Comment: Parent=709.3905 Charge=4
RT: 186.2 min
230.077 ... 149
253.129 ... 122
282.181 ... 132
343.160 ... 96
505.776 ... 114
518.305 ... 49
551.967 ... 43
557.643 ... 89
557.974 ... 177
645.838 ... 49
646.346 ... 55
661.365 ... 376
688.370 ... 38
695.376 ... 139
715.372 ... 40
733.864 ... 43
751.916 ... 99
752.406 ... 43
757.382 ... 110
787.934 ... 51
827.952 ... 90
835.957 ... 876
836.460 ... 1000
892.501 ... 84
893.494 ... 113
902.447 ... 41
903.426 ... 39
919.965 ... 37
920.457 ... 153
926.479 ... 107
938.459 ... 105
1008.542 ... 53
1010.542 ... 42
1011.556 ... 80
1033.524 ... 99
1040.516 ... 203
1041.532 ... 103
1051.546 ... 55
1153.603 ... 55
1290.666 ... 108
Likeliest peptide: [+43.0058]-TGSGKTLSYLLPAIVHINHQPFLER
Posterior probability: 90%
Could also be: none found
Organism: Homo sapiens; Stretches of unproven order: T1-L7, S8-Y9, P12-A13, H19-Q20, P21-R25
Fragment assignments: 661.365 -> y5; 926.479 -> y7; 1040.516 -> y8; 1153.603 -> y9; 1290.666 -> y10; 645.838 -> y10(2+); 695.376 -> y11(2+); 751.916 -> y12(2+); 835.957 -> y14(2+); 557.643 -> y14(3+); 892.501 -> y15(2+); 688.370 -> b7; 938.459 -> b9; 1051.546 -> b10; 757.382 -> b8-18; 920.457 -> b9-18; 1033.524 -> b10-18; 282.181 -> int(LPA); 518.305 -> int(PAIVH); 557.974 -> y14(3+) 13C; 646.346 -> y10(2+) 13C; 836.460 -> y14(2+) 13C

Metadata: The sample derives from Homo sapiens. Conditions of this sample: strain: LoVo. Tandem mass spectra were obtained by HCD.